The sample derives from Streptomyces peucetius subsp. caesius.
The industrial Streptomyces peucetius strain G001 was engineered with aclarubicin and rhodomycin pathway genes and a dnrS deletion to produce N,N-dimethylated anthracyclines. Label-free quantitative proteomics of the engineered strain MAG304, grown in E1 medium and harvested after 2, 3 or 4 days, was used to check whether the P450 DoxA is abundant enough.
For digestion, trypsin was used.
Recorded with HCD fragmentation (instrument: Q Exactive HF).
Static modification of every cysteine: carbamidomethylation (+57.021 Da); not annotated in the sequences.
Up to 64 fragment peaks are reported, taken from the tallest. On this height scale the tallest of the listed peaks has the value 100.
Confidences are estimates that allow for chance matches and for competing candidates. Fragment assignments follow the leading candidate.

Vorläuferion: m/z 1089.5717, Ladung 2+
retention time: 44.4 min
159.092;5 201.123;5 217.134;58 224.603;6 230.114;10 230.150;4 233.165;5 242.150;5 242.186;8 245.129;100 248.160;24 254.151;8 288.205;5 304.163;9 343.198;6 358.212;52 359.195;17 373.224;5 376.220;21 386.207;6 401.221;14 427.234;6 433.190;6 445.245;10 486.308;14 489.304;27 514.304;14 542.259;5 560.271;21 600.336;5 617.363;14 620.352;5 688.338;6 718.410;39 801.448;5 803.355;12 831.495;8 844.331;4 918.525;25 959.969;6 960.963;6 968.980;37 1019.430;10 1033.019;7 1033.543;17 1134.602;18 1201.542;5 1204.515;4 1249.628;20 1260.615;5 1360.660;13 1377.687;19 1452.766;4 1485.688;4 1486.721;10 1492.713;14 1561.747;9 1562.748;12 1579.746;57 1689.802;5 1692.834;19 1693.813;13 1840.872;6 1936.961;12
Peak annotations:
int(IS)	201.123
int(PF-CO)	217.134
int(TQ)	230.114
y2-H2O+	230.150
int(QL)	242.150
b2+	242.186
int(PF)	245.129
y2+	248.160
int(ITQ)	343.198
y3-H2O+	358.212
y3-NH3+	359.195
int(KPF)	373.224
y3+	376.220
int(PFIS)	445.245
b4+	486.308
y4+	489.304
int(PFISD)	560.271
y5-NH3+	600.336
y5+	617.363
y6+	718.410
b7+	801.448
y7+	831.495
y8+	918.525
y17-H2O++	959.969
y17++	968.980
y18++	1033.019
y10+	1134.602
y11+	1249.628
b11+	1260.615
y12-NH3+	1360.660
y12+	1377.687
y13+	1492.713
y14+	1579.746
y15+	1692.834
y17+	1936.961
Proposed peptide: IKPFISDQDTDSITQLQTK 99%
Molecular formula: C95H156N24O34; Monoisotopic mass: 2177.1216 Da; Mass error: +3.3 ppm; Explained intensity: 76%; Bond coverage: 15 of 18; Precursor neutral mass: 2177.129 Da; Residues the ladder does not order: P3-F4, T10-D11, T18-K19